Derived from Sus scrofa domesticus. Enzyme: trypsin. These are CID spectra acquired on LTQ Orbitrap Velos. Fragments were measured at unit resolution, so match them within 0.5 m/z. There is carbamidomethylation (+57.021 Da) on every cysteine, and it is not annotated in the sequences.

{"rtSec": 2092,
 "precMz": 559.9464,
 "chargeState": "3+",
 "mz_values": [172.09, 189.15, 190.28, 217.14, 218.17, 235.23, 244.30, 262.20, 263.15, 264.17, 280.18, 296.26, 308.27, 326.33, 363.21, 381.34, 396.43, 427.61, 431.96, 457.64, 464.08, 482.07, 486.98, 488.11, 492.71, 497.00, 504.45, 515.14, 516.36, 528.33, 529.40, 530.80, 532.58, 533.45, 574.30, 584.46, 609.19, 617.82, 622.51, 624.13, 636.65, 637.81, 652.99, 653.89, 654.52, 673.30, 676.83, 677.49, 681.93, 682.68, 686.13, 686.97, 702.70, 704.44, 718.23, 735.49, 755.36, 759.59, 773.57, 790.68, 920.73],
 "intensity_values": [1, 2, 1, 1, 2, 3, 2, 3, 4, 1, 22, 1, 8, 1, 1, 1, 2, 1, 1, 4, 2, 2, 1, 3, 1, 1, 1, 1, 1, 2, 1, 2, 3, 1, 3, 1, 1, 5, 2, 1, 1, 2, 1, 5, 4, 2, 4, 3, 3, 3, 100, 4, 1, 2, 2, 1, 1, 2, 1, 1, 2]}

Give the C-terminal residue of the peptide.
K = lysine.

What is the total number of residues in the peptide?
Residues: 14.

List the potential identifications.
CFPGYGM(ox)NILKHPK
Posterior probability: 98%

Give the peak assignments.
280.18 (a2), 308.27 (b2), 622.51 (y5), 686.13 (y12^2)

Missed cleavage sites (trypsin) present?
1 in total, after K11.

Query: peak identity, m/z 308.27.
The signal at m/z 308.27 corresponds to b2, namely the first 2 residues (CF), charge 1+.

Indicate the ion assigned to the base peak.
Ion: y12^2. m/z: 686.13. Corresponds to the last 12 residues (PGYGMNILKHPK), charge 2+.